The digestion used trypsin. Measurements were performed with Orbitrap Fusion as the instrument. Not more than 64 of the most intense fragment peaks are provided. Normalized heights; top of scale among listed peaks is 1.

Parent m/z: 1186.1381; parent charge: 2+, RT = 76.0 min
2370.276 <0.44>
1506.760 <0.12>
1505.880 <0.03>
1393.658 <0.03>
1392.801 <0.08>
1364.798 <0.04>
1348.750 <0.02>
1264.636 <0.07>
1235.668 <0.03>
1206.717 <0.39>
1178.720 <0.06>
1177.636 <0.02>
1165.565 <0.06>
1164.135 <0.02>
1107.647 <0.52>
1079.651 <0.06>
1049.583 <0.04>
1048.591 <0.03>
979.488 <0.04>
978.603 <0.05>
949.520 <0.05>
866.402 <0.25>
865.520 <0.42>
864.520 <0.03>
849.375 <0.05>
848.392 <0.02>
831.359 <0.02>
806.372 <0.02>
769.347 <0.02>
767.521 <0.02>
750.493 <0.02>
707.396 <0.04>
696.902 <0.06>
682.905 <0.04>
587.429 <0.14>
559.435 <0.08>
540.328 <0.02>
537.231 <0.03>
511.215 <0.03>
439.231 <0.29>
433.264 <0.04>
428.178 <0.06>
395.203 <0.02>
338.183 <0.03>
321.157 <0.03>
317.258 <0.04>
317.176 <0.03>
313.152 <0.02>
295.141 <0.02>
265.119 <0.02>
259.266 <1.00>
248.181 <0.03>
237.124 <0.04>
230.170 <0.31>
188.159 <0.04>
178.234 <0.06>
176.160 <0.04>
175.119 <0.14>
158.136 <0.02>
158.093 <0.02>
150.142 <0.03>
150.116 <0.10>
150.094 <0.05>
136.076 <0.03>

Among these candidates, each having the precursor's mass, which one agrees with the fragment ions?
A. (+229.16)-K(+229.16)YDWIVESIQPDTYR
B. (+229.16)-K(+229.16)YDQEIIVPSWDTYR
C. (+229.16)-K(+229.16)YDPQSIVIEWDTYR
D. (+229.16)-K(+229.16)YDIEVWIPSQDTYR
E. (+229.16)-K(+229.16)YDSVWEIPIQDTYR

D fits best. b and y ions that find a matching peak: 10 for A, 7 for B, 7 for C, 18 for D and 7 for E.

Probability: 0.99
Marked peaks:
136.076,immonium Y
158.093,y1-NH3
175.119,y1
230.170,intact tag
237.124,internal TY-CO
265.119,internal TY
295.141,internal PSQ-H2O
313.152,internal PSQ
321.157,y2-NH3
338.183,y2
428.178,internal PSQD
439.231,y3
537.231,y4-NH3
559.435,a1
587.429,b1
696.902,b7++
750.493,b2
769.347,y6
848.392,y7-H2O
849.375,y7-NH3
865.520,b3
866.402,y7
978.603,b4
979.488,y8
1079.651,a5
1107.647,b5
1165.565,y9
1177.636,precursor-NH3++
1178.720,a6
1206.717,b6
1264.636,y10
1364.798,a7
1392.801,b7
1505.880,b8
1506.760,y12